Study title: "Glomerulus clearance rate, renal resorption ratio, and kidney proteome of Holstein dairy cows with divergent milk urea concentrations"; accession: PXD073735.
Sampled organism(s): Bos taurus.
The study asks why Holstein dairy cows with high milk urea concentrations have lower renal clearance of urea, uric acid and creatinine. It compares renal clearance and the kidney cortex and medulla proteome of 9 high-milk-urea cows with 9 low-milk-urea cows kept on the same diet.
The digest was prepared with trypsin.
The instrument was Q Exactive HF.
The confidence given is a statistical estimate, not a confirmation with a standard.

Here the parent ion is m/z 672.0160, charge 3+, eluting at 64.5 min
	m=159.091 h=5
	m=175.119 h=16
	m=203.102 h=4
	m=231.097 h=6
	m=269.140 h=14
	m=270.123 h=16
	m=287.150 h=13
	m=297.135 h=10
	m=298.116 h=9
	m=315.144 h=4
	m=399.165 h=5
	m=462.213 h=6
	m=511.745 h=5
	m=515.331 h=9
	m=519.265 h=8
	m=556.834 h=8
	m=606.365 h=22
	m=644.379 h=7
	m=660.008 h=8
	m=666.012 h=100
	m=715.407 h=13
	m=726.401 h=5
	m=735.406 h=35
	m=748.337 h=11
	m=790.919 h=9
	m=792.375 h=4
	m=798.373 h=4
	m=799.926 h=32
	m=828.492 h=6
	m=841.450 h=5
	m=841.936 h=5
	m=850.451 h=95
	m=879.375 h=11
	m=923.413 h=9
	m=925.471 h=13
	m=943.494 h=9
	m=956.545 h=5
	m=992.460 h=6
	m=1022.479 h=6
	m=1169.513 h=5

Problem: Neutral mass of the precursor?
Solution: The value is 2013.026 Da, the product of (m/z − 1.00728) and 3.

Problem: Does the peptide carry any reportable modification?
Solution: No, none.

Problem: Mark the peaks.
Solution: [(175.119, "y1 +R"), (515.331, "y4 +NLL"), (644.379, "y5 +E"), (715.407, "y6 +A"), (828.492, "y7 +L"), (956.545, "y9 +GA"), (556.834, "y10²⁺ +R"), (606.365, "y11²⁺ +V"), (735.406, "y13²⁺ +EE"), (799.926, "y14²⁺ +E"), (850.451, "y15²⁺ +T"), (943.494, "y16²⁺ +W"), (315.144, "b2 +QW"), (726.401, "y13-H2O²⁺"), (790.919, "y14-H2O²⁺"), (841.450, "y15-H2O²⁺"), (841.936, "y15-NH3²⁺"), (297.135, "b2-H2O"), (298.116, "b2-NH3"), (399.165, "b3-NH3"), (1169.513, "b10-NH3"), (798.373, "b14-H2O²⁺"), (287.150, "a2"), (666.012, "precursor-H2O³⁺"), (203.102, "int TE-CO"), (231.097, "int TE"), (159.091, "imm. W")]

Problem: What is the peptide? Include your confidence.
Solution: QWTEEEVRGALAENLLR
Reliability: 99%
Looks chimeric with: AHEHIFGMVLMNDWSAR, 3+, precursor 671.99. Ions: y4 519.265, y6 748.337, b7 792.375, y7 879.375, b8 923.413, y8 992.460, b9 1022.479